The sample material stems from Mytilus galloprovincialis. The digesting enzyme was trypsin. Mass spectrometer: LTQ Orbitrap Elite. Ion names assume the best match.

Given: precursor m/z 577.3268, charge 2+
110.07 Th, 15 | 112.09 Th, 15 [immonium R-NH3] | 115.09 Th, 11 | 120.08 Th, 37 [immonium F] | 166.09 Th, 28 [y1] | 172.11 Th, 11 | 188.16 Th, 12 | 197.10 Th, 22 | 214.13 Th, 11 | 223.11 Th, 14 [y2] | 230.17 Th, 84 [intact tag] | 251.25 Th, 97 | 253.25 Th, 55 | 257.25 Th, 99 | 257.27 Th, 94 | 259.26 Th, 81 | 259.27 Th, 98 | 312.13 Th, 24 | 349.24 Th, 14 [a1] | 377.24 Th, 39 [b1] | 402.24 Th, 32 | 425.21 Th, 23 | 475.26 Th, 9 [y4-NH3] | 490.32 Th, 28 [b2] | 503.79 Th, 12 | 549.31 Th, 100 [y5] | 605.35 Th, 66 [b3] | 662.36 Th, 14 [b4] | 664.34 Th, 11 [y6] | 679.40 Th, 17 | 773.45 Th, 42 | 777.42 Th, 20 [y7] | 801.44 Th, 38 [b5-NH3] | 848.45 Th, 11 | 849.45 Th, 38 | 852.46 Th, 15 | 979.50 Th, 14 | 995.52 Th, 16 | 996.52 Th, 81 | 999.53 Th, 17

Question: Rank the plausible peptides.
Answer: (tmt)-FLDGRLGF - very high

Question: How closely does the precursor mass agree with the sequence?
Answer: That is an error of -9.0 ppm, since the calculated m/z is 577.3320.

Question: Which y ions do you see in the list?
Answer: y1, y2, y5, y6 and y7.